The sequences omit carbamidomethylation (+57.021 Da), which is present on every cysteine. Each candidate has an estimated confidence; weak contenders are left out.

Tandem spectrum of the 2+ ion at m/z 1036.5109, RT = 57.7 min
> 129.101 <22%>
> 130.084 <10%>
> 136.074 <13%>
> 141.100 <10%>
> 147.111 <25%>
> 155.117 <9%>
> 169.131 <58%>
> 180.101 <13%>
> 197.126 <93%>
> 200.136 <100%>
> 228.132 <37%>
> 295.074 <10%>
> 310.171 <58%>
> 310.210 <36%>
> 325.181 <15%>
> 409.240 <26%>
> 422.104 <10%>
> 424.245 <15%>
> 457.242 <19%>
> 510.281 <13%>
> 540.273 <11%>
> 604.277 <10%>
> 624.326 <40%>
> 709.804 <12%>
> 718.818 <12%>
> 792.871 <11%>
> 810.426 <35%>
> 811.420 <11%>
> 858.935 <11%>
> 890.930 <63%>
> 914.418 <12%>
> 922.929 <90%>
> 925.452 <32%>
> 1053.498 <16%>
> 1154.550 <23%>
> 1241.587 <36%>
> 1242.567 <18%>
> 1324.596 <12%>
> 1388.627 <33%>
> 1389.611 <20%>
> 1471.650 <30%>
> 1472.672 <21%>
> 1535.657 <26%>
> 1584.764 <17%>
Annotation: 147.111 -> y1 +K; 310.171 -> y2 +Y; 409.240 -> y3 +V; 510.281 -> y4 +T; 624.326 -> y5 +N; 810.426 -> y7 +SV; 925.452 -> y8 +D; 1053.498 -> y9 +Q; 1154.550 -> y10 +T; 1241.587 -> y11 +S; 1388.627 -> y12 +M[+15.9949]; 1535.657 -> y13 +M[+15.9949]; 922.929 -> y16^2+ +PVI; 228.132 -> b2 +NI; 325.181 -> b3 +P; 424.245 -> b4 +V; 129.101 -> y1-18; 130.084 -> y1-17; 1471.650 -> y13-64; 890.930 -> y16-64^2+; 914.418 -> y16-17^2+; 200.136 -> a2; 169.131 -> int. PV-28; 197.126 -> int. PV; 295.074 -> int. M[+15.9949]M[+15.9949]; 310.210 -> int. IPV; 457.242 -> int. PVIM[+15.9949]; 604.277 -> int. PVIM[+15.9949]M[+15.9949]; 136.074 -> Imm-Y
Suggested sequence: NIPVIM[+15.9949]M[+15.9949]STQDSVNTVYK (0.99)
Calculated mass: 2070.9966 Da | Share of listed intensity explained: 83% | Neutral mass: 2071.007 Da

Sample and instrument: The sample originates from Arabidopsis thaliana. For digestion, trypsin was used. How were the spectra acquired? On Orbitrap Exploris 480, using HCD.